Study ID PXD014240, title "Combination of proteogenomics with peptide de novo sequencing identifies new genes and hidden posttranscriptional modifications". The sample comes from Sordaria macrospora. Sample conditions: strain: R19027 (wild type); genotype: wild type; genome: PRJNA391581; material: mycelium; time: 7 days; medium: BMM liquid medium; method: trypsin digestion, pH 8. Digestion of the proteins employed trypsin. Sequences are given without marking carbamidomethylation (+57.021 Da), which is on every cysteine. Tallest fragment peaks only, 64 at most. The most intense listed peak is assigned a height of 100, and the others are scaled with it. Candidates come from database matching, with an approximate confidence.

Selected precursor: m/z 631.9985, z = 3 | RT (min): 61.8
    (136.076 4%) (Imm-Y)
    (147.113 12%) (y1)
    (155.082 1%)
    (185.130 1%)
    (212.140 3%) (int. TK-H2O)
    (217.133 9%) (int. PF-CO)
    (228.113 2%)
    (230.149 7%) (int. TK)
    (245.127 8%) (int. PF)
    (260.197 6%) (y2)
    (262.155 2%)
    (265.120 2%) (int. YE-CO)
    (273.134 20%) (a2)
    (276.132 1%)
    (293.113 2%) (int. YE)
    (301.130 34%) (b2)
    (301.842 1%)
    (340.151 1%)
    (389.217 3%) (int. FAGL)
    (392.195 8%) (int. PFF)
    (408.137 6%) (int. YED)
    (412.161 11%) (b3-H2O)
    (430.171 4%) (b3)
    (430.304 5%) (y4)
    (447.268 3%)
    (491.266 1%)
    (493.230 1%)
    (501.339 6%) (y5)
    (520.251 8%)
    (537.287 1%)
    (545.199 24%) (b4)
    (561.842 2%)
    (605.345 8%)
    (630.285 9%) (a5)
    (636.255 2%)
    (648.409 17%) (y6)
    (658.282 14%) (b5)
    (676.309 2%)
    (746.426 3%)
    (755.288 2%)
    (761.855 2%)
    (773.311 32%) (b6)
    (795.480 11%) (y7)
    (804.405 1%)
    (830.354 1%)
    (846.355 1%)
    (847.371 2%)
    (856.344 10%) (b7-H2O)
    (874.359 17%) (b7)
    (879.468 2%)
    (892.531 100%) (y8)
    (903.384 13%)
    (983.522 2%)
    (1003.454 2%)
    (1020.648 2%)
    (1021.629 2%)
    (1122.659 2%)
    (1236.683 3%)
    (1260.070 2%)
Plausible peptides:
  HYEDLN[+0.9840]TKPFFAGLIK	very high
PTMs: deamidation on N6 | Molecular formula: C90H132N20O25 | Error: +3.4 ppm | Cleavages seen: 13 of 15 | Source protein: Nucleoside diphosphate kinase (SMACR_04392, A0A8S8ZKY4) | Position in protein: 177-192 | Order taken from the database: H1-Y2, G13-L14